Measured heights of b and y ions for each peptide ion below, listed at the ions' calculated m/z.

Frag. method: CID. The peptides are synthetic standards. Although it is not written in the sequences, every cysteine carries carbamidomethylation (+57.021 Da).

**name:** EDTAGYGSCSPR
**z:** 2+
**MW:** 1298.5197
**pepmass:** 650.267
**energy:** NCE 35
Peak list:
* 245.08, 20 b2
* 272.17, 100 y2
* 346.12, 30 b3
* 359.20, 120 y3
* 417.16, 40 b4
* 442.19, 20 y8++
* 474.18, 30 b5
* 477.71, 30 y9++
* 519.23, 150 y4
* 528.23, 140 y10++
* 606.27, 140 y5
* 637.25, 240 b6
* 663.29, 999 y6
* 694.27, 30 b7
* 781.30, 30 b8
* 826.35, 210 y7
* 883.37, 509 y8
* 941.33, 40 b9
* 954.41, 110 y9
* 1028.36, 40 b10
* 1055.46, 40 y10

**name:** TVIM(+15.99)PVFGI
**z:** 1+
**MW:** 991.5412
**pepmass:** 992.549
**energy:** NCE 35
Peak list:
* 314.21, 20 b3
* 336.19, 60 y3
* 435.26, 10 y4
* 461.24, 60 b4
* 532.31, 999 y5
* 558.30, 20 b5
* 657.36, 380 b6
* 679.35, 330 y6
* 792.43, 290 y7
* 804.43, 899 b7
* 861.45, 330 b8

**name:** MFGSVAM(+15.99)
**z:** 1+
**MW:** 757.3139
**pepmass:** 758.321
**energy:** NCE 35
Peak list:
* 237.09, 235 y2
* 279.12, 78 b2
* 336.14, 431 b3
* 423.17, 274 b4
* 480.21, 646 y5
* 522.24, 999 b5
* 593.28, 881 b6
* 627.28, 157 y6

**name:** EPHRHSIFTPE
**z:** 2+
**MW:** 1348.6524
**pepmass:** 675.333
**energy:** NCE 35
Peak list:
* 227.10, 24 b2
* 245.11, 595 y2
* 346.16, 214 y3
* 364.16, 71 b3
* 493.23, 166 y4
* 493.76, 48 y8++
* 502.76, 95 b8++
* 520.26, 48 b4
* 553.28, 262 b9++
* 562.29, 999 y9++
* 601.81, 380 b10++
* 606.31, 119 y5
* 610.81, 690 y10++
* 657.32, 476 b5
* 693.35, 48 y6
* 744.35, 71 b6
* 830.40, 333 y7
* 857.44, 238 b7
* 986.51, 238 y8
* 1004.51, 119 b8
* 1105.55, 143 b9

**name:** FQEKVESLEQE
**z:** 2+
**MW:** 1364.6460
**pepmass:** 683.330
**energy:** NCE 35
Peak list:
* 276.13, 220 b2
* 381.20, 20 b6++
* 405.16, 220 y3
* 481.25, 30 b8++
* 518.25, 100 y4
* 533.27, 90 b4
* 545.77, 200 b9++
* 605.28, 400 y5
* 609.80, 999 b10++
* 632.34, 250 b5
* 734.32, 120 y6
* 761.38, 709 b6
* 833.39, 80 y7
* 848.41, 140 b7
* 961.50, 749 b8
* 1090.54, 969 b9
* 1218.60, 70 b10

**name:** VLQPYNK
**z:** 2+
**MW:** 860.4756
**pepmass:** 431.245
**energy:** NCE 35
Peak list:
* 147.11, 10 y1
* 213.16, 410 b2
* 261.16, 30 y2
* 325.17, 170 y5++
* 341.22, 420 b3
* 381.71, 70 y6++
* 424.22, 10 y3
* 521.27, 999 y4
* 601.33, 10 b5
* 649.33, 909 y5
* 715.38, 20 b6
* 762.41, 40 y6

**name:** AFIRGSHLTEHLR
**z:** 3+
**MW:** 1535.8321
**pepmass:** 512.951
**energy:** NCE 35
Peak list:
* 175.12, 67 y1
* 213.13, 17 y3++
* 219.11, 17 b2
* 288.20, 50 y2
* 328.18, 50 y5++
* 385.21, 699 b7++
* 425.26, 200 y3
* 441.75, 549 b8++
* 453.25, 33 y7++
* 488.30, 50 b4
* 492.27, 216 b9++
* 496.77, 50 y8++
* 525.28, 17 y9++
* 554.30, 316 y4
* 556.80, 67 b10++
* 603.33, 50 y10++
* 625.33, 100 b11++
* 632.35, 67 b6
* 655.35, 999 y5
* 659.87, 200 y11++
* 681.87, 100 b12++
* 733.40, 33 y12++
* 768.44, 233 y6
* 769.41, 583 b7
* 882.49, 33 b8

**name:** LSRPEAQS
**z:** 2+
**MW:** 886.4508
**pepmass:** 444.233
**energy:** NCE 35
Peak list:
* 201.12, 10 b2
* 234.11, 20 y2
* 327.68, 20 b6++
* 357.22, 70 b3
* 391.71, 999 b7++
* 531.24, 50 y5
* 583.32, 30 b5
* 654.36, 60 b6
* 687.34, 20 y6
* 782.42, 70 b7